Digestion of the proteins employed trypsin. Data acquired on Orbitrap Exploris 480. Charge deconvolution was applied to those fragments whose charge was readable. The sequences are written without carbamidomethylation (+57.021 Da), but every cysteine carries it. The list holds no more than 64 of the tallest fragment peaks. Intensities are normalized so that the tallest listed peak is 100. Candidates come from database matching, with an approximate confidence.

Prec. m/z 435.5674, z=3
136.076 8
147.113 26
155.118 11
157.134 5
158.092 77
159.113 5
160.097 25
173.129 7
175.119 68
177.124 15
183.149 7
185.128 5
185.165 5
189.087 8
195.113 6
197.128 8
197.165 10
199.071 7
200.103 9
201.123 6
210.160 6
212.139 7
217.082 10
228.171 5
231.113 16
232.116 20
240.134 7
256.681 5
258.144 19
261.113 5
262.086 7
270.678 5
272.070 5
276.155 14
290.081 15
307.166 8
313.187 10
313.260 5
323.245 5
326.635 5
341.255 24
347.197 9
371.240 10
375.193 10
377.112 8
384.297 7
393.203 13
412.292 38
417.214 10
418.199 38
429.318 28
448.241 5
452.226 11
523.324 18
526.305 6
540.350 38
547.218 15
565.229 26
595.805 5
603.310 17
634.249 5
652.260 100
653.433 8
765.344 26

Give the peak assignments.
- 147.113: y1 +K
- 276.155: y2 +E
- 565.229: y4 +EC
- 652.260: y5 +S
- 326.635: y5++
- 765.344: y6 +L
- 228.171: b2 +KV
- 341.255: b3 +I
- 412.292: b4 +A
- 540.350: b5 +Q
- 270.678: b5++
- 653.433: b6 +L
- 258.144: y2-H2O
- 547.218: y4-H2O
- 634.249: y5-H2O
- 210.160: b2-H2O
- 323.245: b3-H2O
- 523.324: b5-NH3
- 313.260: a3
- 384.297: a4
- 313.187: int IAQ
- 377.112: int SEC

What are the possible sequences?
KVIAQLSECEK - 0.99

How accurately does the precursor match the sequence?
The error is -0.2 ppm, given a calculated m/z of 435.5675.

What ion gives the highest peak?
Ion y5 is the peak at m/z 652.260: the last 5 residues (SECEK), charge 1+.